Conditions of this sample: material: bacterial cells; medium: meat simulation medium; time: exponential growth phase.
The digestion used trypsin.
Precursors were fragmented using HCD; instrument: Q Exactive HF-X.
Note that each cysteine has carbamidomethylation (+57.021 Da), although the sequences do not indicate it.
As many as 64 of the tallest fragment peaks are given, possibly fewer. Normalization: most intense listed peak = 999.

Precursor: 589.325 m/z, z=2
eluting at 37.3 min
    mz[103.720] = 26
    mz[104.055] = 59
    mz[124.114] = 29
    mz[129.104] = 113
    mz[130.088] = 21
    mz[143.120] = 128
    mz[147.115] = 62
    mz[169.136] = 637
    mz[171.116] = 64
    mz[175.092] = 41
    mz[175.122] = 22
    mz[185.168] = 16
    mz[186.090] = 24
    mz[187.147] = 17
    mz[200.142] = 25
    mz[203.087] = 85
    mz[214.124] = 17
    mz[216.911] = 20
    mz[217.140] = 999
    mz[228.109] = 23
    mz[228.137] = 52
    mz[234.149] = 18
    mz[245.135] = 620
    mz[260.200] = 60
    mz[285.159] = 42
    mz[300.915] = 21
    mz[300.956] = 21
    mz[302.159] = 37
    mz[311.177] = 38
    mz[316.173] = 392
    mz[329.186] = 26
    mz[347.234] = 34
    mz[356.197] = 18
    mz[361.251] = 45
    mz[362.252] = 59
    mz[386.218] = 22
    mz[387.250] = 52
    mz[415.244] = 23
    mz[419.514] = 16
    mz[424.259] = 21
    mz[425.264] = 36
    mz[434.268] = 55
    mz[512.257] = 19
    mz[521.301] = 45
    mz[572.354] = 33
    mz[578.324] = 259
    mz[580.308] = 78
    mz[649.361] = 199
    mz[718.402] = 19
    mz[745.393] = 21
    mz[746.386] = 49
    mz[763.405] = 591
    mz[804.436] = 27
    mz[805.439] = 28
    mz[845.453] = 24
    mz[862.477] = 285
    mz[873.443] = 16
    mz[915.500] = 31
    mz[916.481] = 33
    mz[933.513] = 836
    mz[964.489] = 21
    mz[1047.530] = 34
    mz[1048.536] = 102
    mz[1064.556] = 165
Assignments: 104.055 -> imm(M), 129.104 -> y1-H2O, 130.088 -> y1-NH3, 143.120 -> AV-CO internal, 147.115 -> y1, 171.116 -> AV internal, 175.092 -> MA-CO internal, 186.090 -> NA internal, 203.087 -> MA internal, 214.124 -> VN internal, 217.140 -> a2, 245.135 -> b2, 260.200 -> y2, 285.159 -> AVN internal, 302.159 -> MAV internal, 316.173 -> b3, 347.234 -> y3, 356.197 -> AVNA internal, 387.250 -> a4, 415.244 -> b4, 434.268 -> y4, 512.257 -> b5-NH3, 521.301 -> y5, 578.324 -> y6, 649.361 -> y7, 745.393 -> y8-H2O, 746.386 -> y8-NH3, 763.405 -> y8, 845.453 -> y9-NH3, 862.477 -> y9, 915.500 -> y10-H2O, 916.481 -> y10-NH3, 933.513 -> y10, 1047.530 -> y11-NH3, 1064.556 -> y11
Ranking: {"IMAVNAGSSSLK": "99%"}
Modified residues: none | Calculated monoisotopic mass: 1176.6173 Da | Cleavages seen: 11 of 11 | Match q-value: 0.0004 | Protein match: Acetate kinase (ackA, A0A1D2LLN0) | Position in protein: 4-15 | Taxon: Brochothrix thermosphacta | Neutral mass: 1176.635 Da